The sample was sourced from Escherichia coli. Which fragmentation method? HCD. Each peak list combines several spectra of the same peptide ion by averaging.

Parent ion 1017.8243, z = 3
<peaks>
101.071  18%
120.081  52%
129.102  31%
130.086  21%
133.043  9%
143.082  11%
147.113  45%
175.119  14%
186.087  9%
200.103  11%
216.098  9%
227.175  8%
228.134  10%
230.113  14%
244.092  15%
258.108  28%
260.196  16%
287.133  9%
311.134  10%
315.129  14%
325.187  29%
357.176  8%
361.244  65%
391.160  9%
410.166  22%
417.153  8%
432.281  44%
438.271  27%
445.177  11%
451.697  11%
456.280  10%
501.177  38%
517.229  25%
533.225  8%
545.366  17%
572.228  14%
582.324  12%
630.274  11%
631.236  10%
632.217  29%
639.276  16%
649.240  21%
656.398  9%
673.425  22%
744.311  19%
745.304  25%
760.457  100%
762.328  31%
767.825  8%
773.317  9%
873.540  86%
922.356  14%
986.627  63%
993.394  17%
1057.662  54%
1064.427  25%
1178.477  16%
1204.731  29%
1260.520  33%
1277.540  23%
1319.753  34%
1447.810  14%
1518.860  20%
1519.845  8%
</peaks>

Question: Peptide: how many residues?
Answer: Residues: 28.

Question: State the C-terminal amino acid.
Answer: Lysine, K.

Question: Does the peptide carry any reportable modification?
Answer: Yes. Present: cyclisation to pyroglutamate on Q1, carbamidomethylation on C4, oxidation on M6 and carbamidomethylation on C8.

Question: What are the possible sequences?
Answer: Q(pyro)TGC(cam)AM(ox)LC(cam)AANVQEAQDFALISQIATLK
Confidence: 0.99
Not ruled out: nothing close

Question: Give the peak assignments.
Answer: 760.457 is y7, 873.540 is y8, 361.244 is y3, 986.627 is y9, 1057.662 is y10, 120.081 is imm. F, 147.113 is y1, 432.281 is y4, 501.177 is b5, 1319.753 is y12, 129.102 is y1-H2O, 1204.731 is y11, 258.108 is internal-QE, 673.425 is y6, 130.086 is y1-NH3, 1518.860 is y14, 101.071 is imm. Q, 545.366 is y5, 260.196 is y2, 244.092 is internal-QD, 315.129 is internal-AQD, 1447.810 is y13, 230.113 is internal-QE-CO, 200.103 is internal-AQ, 143.082 is internal-AA, 228.134 is internal-VQ, 656.398 is y6-NH3, 133.043 is imm. C(cam), 216.098 is internal-SQ, 186.087 is internal-AN, 391.160 is internal-QDF, 357.176 is internal-VQE, 417.153 is internal-C(cam)AAN, 227.175 is internal-LI, 1519.845 is y14 iso1

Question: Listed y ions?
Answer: y1, y2, y3, y4, y5, y6, y7, y8, y9, y10, y11, y12, y13 and y14.

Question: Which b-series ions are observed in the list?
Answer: b5.